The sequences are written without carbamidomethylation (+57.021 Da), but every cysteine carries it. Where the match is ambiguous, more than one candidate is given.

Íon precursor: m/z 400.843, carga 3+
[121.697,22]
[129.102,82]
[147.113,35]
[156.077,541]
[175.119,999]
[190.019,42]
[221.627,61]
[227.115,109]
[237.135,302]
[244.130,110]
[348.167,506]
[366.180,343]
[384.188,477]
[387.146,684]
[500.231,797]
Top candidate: HVEM[Oxidation]TSLCAH
Estimated confidence: confident
Modified residues: oxidation on M4
Calculated monoisotopic mass: 1199.5063 Da
Cleavages seen: 6 of 9
Source protein: Collagen alpha-1(XIV) chain (COL14A1, Q05707)
Position in protein: 929-938
Species: Homo sapiens
Neutral mass: 1199.507 Da
Ion assignments:
500.231,y4
387.146,y3
156.077,y1
348.167,b3-H2O
366.180,b3
237.135,b2
227.115,y2

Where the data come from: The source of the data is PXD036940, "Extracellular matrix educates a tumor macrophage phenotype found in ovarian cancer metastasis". Source organism: Homo sapiens. Conditions of this sample: clinical group: ovarian cancer metastasis; extract: ECM enrichment, urea solubilization, trypsin digest. Enzyme: trypsin. Data were collected on Q Exactive.